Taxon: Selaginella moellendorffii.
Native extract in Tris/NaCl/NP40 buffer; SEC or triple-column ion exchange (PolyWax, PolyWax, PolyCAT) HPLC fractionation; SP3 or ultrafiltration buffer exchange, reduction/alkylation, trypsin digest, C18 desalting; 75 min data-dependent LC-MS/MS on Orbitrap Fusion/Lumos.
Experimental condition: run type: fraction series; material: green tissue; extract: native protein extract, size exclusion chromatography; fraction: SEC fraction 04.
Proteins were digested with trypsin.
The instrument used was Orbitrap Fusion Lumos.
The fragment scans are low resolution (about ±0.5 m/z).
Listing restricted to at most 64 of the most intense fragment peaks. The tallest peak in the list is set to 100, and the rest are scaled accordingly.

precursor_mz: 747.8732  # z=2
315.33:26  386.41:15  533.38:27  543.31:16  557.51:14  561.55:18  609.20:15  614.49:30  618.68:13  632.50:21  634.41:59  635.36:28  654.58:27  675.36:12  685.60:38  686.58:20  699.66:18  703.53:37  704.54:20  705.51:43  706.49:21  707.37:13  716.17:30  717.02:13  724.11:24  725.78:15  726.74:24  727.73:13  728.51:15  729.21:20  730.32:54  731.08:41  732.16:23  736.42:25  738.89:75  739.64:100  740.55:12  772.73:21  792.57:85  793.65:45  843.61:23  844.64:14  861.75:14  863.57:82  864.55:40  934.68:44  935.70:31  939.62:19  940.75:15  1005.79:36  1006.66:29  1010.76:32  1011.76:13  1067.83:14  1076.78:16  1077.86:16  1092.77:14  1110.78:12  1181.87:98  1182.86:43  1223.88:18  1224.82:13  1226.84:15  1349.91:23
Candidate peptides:
  FLGTAAAASATM[Oxidation]NPR | secure
Mods: oxidation on M12
Elemental formula: C63H103N19O21S
Precursor error: +1.5 ppm
Matched intensity: 46%
Backbone bonds with an ion: 9 of 14
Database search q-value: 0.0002
Peak annotations:
ion	m/z
y3	386.41
y4	533.38
y5	634.41
y6	705.51
y7	792.57
y8	863.57
y9	934.68
y10	1005.79
y11	1076.78
b6	561.55
b7	632.50
b8	703.53
b7-H2O	614.49
b10-H2O	843.61
precursor-H2O 2+	738.89
y5 isotope	635.36
b8 isotope	704.54
y6 isotope	706.49
y7 isotope	793.65
b10-H2O isotope	844.64
y8 isotope	864.55
y9 isotope	935.70
y10 isotope	1006.66